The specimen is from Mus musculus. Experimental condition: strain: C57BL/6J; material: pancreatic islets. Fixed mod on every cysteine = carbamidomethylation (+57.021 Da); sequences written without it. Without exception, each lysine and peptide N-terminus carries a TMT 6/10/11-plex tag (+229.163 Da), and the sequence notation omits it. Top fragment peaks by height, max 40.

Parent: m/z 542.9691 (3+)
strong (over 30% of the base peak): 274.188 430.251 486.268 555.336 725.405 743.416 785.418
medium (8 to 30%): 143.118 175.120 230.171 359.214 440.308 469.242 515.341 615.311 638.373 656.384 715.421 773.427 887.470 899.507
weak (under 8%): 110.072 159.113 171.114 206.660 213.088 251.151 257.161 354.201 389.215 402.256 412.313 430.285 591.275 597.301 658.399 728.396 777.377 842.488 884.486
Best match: PIN(+0.98)TSVGLEPDVR
Match confidence: secure, 99%
Modifications: deamidation on N3
Molecular formula: C68[13C]4H120N17[15N]O24
Theoretical neutral mass: 1625.8827 Da
Mass error: +1.7 ppm
Matched intensity: 79%
Protein match: Nicastrin (Ncstn, P57716)
Organism: Mus musculus
Matched peaks: [(274.188, "y2"), (555.336, "b3"), (743.416, "b5"), (785.418, "y7"), (725.405, "b5-H2O"), (486.268, "y4"), (175.120, "y1"), (899.507, "b7"), (440.308, "b2"), (656.384, "b4"), (230.171, "intact tag"), (143.118, "internal GL-CO"), (715.421, "a5"), (638.373, "b4-H2O"), (615.311, "y5"), (469.242, "y4-NH3"), (213.088, "internal PD"), (728.396, "y6"), (257.161, "y2-NH3"), (412.313, "a2"), (171.114, "internal GL"), (389.215, "y3"), (842.488, "b6"), (884.486, "y8"), (597.301, "y5-H2O")]